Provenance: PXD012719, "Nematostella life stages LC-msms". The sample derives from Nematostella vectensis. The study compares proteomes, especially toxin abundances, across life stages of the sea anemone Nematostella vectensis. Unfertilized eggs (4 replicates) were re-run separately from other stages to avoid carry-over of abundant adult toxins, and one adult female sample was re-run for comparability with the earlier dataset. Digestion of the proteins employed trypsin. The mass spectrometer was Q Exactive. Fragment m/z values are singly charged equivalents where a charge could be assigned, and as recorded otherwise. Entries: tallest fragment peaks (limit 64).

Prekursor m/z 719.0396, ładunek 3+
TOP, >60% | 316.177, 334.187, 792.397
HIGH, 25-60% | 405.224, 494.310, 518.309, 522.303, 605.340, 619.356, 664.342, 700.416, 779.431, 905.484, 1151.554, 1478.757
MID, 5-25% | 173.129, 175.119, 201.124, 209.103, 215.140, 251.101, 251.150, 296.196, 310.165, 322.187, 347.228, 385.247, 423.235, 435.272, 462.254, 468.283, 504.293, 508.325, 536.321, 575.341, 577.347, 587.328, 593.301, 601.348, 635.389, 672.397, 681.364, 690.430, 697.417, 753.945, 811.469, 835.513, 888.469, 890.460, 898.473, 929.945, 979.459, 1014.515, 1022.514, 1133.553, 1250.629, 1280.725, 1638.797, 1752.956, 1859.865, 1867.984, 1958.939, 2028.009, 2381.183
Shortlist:
  LHDINAQLVEDQGFLDSLK (confidence 99%)
Molecular formula: C95H151N25O32 | Precursor mass error: +0.6 ppm | Bond coverage: 11 of 18 | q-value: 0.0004 | Species: Nematostella vectensis | Precursor neutral mass: 2154.097 Da
Interpreted peaks: 251.150: b2 | 347.228: y3 | 462.254: y4 | 575.341: y5 | 593.301: b5 | 664.342: b6 | 779.431: y7 | 792.397: b7 | 888.469: b8-17 | 890.460: y8-17 | 905.484: b8 | 1022.514: y9 | 1133.553: y10-18 | 1151.554: y10 | 1250.629: y11